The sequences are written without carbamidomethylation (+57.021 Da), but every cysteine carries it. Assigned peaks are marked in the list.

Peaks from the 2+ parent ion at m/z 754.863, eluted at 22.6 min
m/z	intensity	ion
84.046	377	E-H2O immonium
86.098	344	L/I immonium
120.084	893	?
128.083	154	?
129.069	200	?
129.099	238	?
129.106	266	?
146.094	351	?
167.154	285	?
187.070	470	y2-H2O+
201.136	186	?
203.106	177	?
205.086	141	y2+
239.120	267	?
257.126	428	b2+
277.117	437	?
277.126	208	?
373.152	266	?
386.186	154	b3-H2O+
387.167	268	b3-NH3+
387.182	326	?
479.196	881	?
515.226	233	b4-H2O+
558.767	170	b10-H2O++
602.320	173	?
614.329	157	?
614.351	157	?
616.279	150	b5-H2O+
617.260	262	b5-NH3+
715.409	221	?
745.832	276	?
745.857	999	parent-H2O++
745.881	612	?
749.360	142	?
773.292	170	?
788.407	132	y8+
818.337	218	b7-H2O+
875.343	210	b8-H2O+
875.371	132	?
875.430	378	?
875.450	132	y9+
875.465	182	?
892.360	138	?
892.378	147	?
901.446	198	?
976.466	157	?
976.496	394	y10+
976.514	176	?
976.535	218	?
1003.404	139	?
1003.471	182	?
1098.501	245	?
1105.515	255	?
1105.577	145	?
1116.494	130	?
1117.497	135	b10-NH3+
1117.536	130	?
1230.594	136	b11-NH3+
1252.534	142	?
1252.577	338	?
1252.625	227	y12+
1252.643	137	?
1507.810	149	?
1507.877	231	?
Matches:
* QQFETSDGKLLGEG, 0.90
Bonds covered: 5 of 13; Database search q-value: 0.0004; Protein match: ATP synthase subunit alpha (atpA, A0ABN8UT89); Species: Streptomyces globisporus; Neutral mass: 1507.711 Da

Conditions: Taxonomy: Streptomyces globisporus. Recorded for this sample: material: mycelium; setting: rhizosphere isolate of wild medicinal plants; medium: ISP-4 broth; time: 3 days growth; extract: intracellular proteins, tryptic digest. Enzyme: trypsin. The mass spectrometer was TripleTOF 5600.